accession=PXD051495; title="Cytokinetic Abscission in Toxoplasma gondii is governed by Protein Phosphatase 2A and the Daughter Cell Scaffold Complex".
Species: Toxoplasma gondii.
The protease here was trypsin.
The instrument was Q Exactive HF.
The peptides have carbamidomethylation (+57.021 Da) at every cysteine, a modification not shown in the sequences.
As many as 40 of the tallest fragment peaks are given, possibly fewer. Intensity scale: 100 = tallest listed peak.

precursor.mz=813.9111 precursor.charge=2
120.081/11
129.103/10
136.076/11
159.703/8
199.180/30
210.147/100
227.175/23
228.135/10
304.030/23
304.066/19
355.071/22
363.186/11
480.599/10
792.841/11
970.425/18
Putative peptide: LLESTLEVSEYTDK (low, 60%)
Explained peaks: a2 = 199.180; b2 = 227.175; y8 = 970.425; y3 = 363.186; immonium Y = 136.076; y1-18 = 129.103